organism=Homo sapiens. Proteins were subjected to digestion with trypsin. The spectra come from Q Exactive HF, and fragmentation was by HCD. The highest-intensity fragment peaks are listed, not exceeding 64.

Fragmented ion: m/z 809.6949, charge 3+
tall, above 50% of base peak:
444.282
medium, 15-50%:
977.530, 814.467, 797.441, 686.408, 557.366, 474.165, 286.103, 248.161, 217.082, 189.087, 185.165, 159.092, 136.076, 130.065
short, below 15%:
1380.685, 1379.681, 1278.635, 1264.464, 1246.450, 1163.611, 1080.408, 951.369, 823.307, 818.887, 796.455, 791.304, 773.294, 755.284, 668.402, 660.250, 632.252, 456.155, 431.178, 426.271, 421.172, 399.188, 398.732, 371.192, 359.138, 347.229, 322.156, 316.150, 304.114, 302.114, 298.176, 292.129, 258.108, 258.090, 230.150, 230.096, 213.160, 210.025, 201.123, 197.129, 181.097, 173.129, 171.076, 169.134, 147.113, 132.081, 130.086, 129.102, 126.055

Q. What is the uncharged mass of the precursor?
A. In daltons, 2426.063, from (m/z − 1.00728) × 3.

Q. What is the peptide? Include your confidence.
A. {"SESLDDGSPC(+57.02)TDWYQELPVTK": 0.99}

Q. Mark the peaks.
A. 129.102 y(1)-H2O, 130.086 y(1)-NH3, 136.076 Y immonium, 147.113 y(1), 159.092 W immonium, 169.134 int. PV-CO, 173.129 int. SL-CO, 189.087 a(2), 197.129 int. PV, 201.123 int. SL, 217.082 b(2), 230.096 int. PC(+57.02)-CO, 230.150 y(2)-H2O, 248.161 y(2), 258.090 int. PC(+57.02), 258.108 int. QE, 286.103 b(3)-H2O, 292.129 int. YQ, 298.176 int. PVT, 302.114 int. DW, 304.114 b(3), 316.150 int. SLD, 347.229 y(3), 359.138 int. PC(+57.02)T, 371.192 int. QEL, 398.732 y(7)-H2O²⁺, 399.188 b(4)-H2O, 421.172 int. YQE, 426.271 y(4)-H2O, 431.178 int. SLDD, 444.282 y(4), 474.165 int. PC(+57.02)TD, 557.366 y(5), 668.402 y(6)-H2O, 686.408 y(6), 773.294 b(8)-H2O, 791.304 b(8), 796.455 y(7)-H2O, 797.441 y(7)-NH3, 814.467 y(7), 818.887 y(13)²⁺, 823.307 int. PC(+57.02)TDWY, 977.530 y(8), 1163.611 y(9), 1246.450 b(12)-H2O, 1264.464 b(12), 1278.635 y(10), 1379.681 y(11), 1380.685 y(11) iso1

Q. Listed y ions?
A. y1, y2, y3, y4, y5, y6, y7, y8, y9, y10, y11 and y13.

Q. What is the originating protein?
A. NACHT, LRR and PYD domains-containing protein 13 (NLRP13, Q86W25), residues 323 to 343.

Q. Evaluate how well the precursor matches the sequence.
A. Theoretical m/z = 809.6934, thus error = +1.8 ppm.